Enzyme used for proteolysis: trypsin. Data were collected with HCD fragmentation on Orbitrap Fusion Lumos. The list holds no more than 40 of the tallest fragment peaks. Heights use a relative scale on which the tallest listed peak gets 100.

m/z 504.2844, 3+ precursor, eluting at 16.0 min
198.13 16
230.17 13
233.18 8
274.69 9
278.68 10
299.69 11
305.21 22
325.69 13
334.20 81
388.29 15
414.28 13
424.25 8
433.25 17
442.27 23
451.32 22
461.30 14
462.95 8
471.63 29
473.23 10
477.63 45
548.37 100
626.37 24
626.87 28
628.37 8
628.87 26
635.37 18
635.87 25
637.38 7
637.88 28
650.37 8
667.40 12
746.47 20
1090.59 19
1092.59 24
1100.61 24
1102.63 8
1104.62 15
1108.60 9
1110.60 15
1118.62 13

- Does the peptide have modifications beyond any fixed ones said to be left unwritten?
  Yes. To be listed: a TMTpro tag on the N-terminus, phosphorylation on S3 and a TMTpro tag on K7.

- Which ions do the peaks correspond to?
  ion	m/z
y2^2+	274.69
b2^2+	299.69
intact tag	305.21
b3-H3PO4^2+	334.20
a1	414.28
b5-H3PO4^2+	433.25
b1	442.27
y1	451.32
p-H3PO4^3+	471.63
b5-H2O^2+	473.23
y2	548.37
b3-H3PO4	667.40
y4	746.47

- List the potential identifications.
  (tmtpro)-HRS(ph)PTPK(tmtpro)
How sure: high
Lower-ranked matches: none found

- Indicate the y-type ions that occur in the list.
  y1, y2 and y4.

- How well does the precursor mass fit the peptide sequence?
  The computed m/z is 504.2844; the error is therefore 0.0 ppm.

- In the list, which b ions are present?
  b1 and b2.